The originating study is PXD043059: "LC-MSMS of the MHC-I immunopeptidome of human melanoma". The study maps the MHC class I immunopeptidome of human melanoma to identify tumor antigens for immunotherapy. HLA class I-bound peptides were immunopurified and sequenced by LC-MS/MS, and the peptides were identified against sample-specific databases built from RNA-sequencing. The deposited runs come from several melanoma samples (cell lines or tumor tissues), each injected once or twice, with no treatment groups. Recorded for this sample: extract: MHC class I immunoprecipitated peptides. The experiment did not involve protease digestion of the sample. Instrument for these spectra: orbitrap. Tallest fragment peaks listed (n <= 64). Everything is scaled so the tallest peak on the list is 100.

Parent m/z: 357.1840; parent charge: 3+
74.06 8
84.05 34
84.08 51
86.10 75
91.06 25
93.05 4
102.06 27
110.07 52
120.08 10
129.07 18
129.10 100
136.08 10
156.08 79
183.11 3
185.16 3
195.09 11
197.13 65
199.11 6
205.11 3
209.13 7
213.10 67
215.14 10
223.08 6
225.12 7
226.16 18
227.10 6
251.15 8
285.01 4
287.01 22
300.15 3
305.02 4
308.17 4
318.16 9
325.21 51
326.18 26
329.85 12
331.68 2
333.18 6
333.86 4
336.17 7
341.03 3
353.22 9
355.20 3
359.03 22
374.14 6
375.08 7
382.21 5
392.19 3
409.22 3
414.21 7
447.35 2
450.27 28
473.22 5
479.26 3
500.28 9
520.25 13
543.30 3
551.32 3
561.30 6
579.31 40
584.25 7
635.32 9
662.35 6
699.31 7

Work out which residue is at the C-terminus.
That is histidine (H).

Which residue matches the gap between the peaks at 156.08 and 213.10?
The spacing comes out at 57.02. That corresponds to glycine (G), residue mass 57.02.

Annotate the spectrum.
156.08 y1 +H, 213.10 y2 +G, 326.18 y3 +I, 473.22 y4 +M[Oxidation], 699.31 y6 +PE, 414.21 y7²⁺ +K, 195.09 y2-H2O, 308.17 y3-H2O, 409.22 y4-CH4SO, 584.25 y5-H2O, 635.32 y6-CH4SO, 382.21 y7-CH4SO²⁺, 225.12 b2-H2O, 353.22 b3-H2O, 450.27 b4-H2O, 579.31 b5-H2O, 102.06 a1, 215.14 a2, 199.11 internal-PE-CO, 226.16 internal-KP, 227.10 internal-PE, 355.20 internal-KPE, 374.14 internal-PEM[Oxidation], 84.05 imm. E-H2O, 84.08 imm. K-NH3, 86.10 imm. L/I, 110.07 imm. H

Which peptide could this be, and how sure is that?
EIKPEM[Oxidation]IGH
Estimated confidence: 99%

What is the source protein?
Small ribosomal subunit protein uS19 (RPS15, P62841), residues 106 to 114.

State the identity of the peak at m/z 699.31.
You are looking at y6 at m/z 699.31, which corresponds to the last 6 residues (PEMIGH), charge 1+.

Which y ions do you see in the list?
y1, y2, y3, y4, y6 and y7.